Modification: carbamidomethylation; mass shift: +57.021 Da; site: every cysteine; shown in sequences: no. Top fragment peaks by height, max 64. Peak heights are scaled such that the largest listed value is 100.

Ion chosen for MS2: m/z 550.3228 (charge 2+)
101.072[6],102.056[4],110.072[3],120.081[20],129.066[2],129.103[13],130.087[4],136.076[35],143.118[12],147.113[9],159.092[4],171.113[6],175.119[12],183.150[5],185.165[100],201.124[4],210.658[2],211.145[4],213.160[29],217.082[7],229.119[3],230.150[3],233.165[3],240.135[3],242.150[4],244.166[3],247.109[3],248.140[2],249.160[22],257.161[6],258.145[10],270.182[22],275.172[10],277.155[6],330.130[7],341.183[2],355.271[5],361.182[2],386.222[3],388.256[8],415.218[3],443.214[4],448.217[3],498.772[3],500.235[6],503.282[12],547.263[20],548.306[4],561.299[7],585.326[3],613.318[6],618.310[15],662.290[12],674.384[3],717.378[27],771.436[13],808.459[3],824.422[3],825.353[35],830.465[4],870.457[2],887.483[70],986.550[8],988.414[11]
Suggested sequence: LVGIVDDLQK
Probability correct: 99%
Monoisotopic mass: 1098.6285 Da; Mass error: +2.3 ppm; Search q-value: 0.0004; Protein: Nesprin-1-like (LOC116308019, A0A6P8J3K3); Position in protein: 6365-6374; Precursor neutral mass: 1098.631 Da
Peak annotations:
101.072[6] (imm Q),102.056[4] (unknown),110.072[3] (unknown),120.081[20] (unknown),129.066[2] (unknown),129.103[13] (y1-H2O),130.087[4] (y1-NH3),136.076[35] (unknown),143.118[12] (internal GI-CO),147.113[9] (y1),159.092[4] (unknown),171.113[6] (internal GI),175.119[12] (unknown),183.150[5] (unknown),185.165[100] (a2),201.124[4] (internal DL-CO),210.658[2] (unknown),211.145[4] (unknown),213.160[29] (b2),217.082[7] (unknown),229.119[3] (internal DL),230.150[3] (unknown),233.165[3] (unknown),240.135[3] (unknown),242.150[4] (internal LQ),244.166[3] (unknown),247.109[3] (unknown),248.140[2] (unknown),249.160[22] (unknown),257.161[6] (y2-H2O),258.145[10] (y2-NH3),270.182[22] (b3),275.172[10] (y2),277.155[6] (unknown),330.130[7] (internal VDD),341.183[2] (unknown),355.271[5] (unknown),361.182[2] (unknown),386.222[3] (unknown),388.256[8] (y3),415.218[3] (unknown),443.214[4] (internal IVDD),448.217[3] (unknown),498.772[3] (unknown),500.235[6] (unknown),503.282[12] (y4),547.263[20] (unknown),548.306[4] (unknown),561.299[7] (unknown),585.326[3] (unknown),613.318[6] (unknown),618.310[15] (y5),662.290[12] (unknown),674.384[3] (unknown),717.378[27] (y6),771.436[13] (unknown),808.459[3] (unknown),824.422[3] (unknown),825.353[35] (unknown),830.465[4] (y7),870.457[2] (y8-NH3),887.483[70] (y8),986.550[8] (y9),988.414[11] (unknown)
Apparently also in the isolation window: LYYDWADR (2+), giving y1 175.119, b2 277.155, y3 361.182, y4 547.263, y5 662.290, y6 825.353, y7 988.414

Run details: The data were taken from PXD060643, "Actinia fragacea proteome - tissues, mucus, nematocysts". Species: Actinia fragacea. The sample: extract: SDT buffer protein extract, trypsin digest. The enzyme used for digestion was trypsin. Instrument: Q Exactive HF, HCD.